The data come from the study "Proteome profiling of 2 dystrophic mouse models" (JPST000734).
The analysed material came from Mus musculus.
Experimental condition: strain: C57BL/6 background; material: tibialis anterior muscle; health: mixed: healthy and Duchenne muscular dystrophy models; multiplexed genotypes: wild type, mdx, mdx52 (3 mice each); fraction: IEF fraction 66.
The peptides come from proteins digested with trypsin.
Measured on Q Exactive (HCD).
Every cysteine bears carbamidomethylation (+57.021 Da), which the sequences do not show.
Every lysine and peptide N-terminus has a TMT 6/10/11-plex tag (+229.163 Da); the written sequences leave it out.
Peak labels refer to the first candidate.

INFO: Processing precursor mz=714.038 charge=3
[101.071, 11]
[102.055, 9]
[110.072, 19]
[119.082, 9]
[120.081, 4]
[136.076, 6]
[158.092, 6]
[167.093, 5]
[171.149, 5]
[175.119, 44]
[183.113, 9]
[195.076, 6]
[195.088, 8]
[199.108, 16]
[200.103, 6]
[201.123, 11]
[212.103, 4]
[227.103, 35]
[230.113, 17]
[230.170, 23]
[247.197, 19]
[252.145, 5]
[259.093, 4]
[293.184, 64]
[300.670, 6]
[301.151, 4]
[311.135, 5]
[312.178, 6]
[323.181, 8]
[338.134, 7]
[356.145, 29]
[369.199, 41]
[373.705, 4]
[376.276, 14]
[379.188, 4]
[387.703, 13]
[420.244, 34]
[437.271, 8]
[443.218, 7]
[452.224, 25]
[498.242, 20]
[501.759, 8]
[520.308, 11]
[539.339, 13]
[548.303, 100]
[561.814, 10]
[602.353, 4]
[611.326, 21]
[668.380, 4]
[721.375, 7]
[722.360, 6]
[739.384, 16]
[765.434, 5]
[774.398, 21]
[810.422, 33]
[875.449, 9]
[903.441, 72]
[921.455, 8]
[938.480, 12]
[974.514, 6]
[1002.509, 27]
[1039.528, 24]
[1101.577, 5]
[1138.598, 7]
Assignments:
175.12 y1 +R
312.18 y2 +H
369.20 y3 +G
498.24 y4 +E
611.33 y5 +L
739.38 y6 +Q
810.42 y7 +A
938.48 y8 +Q
1039.53 y9 +T
1138.60 y10 +V
420.24 b1 +W(+3.99)
548.30 b2 +Q
774.40 b4 +PE
903.44 b5 +E
1002.51 b6 +V
1101.58 b7 +V
158.09 y1-NH3
721.38 y6-H2O
722.36 y6-NH3
921.46 y8-NH3
520.31 a2
875.45 a5
974.51 a6
167.09 GH-CO internal
183.11 VT-H2O internal
195.09 GH internal
199.11 PE-CO internal
200.10 QA internal
201.12 VT internal
212.10 TQ-H2O internal
227.10 PE internal
230.11 TQ internal
259.09 EE internal
301.15 TQA internal
338.13 PEE-H2O internal
356.15 PEE internal
101.07 imm. Q
102.06 imm. E
110.07 imm. H
230.17 cleaved tag
Potential peptides:
1. W(+3.99)QPEEVVTQAQLEGHR [strong, 90%]
Intensity explained: 75%
Source protein: Sialidase-2 (Neu2, Q9JMH3)
Protein positions: 68-83
Taxon: Mus musculus
Order taken from the database: P3-E4